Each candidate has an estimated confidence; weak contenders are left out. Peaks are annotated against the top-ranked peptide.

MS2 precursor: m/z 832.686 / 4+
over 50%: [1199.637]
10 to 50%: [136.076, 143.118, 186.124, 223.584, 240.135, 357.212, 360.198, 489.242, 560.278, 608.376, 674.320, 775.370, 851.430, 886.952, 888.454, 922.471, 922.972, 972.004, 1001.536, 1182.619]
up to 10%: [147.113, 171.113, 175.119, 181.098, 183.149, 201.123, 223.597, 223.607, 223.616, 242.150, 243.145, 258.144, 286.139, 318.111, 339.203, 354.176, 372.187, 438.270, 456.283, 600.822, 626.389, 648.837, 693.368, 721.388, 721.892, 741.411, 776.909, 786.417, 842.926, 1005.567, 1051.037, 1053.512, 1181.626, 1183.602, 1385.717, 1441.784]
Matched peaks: 143.118 [int. GI-CO], 171.113 [int. GI], 175.119 [y1], 186.124 [int. GK], 240.135 [b2-H2O], 242.150 [int. AVA], 243.145 [int. GGK], 258.144 [b2], 286.139 [int. GID], 318.111 [int. MEG], 339.203 [b3-H2O], 357.212 [b3], 360.198 [y3], 372.187 [int. NSAV], 438.270 [b4-H2O], 456.283 [b4], 489.242 [y4], 560.278 [y5], 608.376 [b6-H2O], 626.389 [b6], 648.837 [b13-H2O²⁺], 674.320 [y6], 693.368 [b14²⁺], 721.388 [y14²⁺], 721.892 [y14²⁺ iso1], 741.411 [b7], 775.370 [y7], 776.909 [y15-H2O²⁺], 842.926 [y16-NH3²⁺], 851.430 [y16²⁺], 886.952 [y17²⁺], 888.454 [y8], 922.471 [y18²⁺], 922.972 [y18²⁺ iso1], 972.004 [y19²⁺], 1001.536 [y9], 1051.037 [y21²⁺], 1181.626 [y11-H2O], 1182.619 [y11-NH3], 1199.637 [y11], 1385.717 [b14], 1441.784 [y14]
Hits:
1) EKVVGIDLGTTNSAVAAMEGGKPTIITNAEGQR | 0.99
Modified residues: none; Formula: C140H239N41O50S; Theoretical neutral mass: 3326.7140 Da; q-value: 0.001; Protein match: Stromal 70 kDa heat shock-related protein, chloroplastic (KK1_017786, A0A151T835); Residues: 51-83; Species: Cajanus cajan; Neutral mass: 3326.715 Da; Specificity: one end was not made by the enzyme

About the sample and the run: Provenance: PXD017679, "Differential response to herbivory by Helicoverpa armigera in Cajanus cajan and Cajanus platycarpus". Derived from Cajanus cajan. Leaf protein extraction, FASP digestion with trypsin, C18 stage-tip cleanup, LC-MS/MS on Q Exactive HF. The protease here was trypsin. The instrument used was Q Exactive HF.